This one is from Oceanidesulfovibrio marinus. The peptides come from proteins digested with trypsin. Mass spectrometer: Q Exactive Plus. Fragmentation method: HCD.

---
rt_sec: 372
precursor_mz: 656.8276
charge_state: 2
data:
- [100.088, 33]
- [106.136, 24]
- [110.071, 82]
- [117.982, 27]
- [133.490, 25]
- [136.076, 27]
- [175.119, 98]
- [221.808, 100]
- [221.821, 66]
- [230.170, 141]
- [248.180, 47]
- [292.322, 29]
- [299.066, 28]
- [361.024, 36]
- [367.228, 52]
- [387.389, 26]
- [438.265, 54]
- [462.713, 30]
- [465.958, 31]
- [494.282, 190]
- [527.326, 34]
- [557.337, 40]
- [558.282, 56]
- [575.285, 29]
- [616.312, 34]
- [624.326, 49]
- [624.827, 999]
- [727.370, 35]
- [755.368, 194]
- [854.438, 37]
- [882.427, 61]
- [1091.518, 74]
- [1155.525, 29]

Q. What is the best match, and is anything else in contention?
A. [TMT6plex]-HAMADVHM[Oxidation]R
Posterior probability: 99%

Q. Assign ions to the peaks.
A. 624.827: p-CH4SO^2+, 755.368: b5, 494.282: y4-CH4SO, 230.170: cleaved tag, 175.119: y1, 110.071: immonium H, 882.427: y8-CH4SO, 558.282: y4, 438.265: b2, 367.228: b1, 854.438: b6, 727.370: a5

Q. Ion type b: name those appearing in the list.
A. b1, b2, b5 and b6.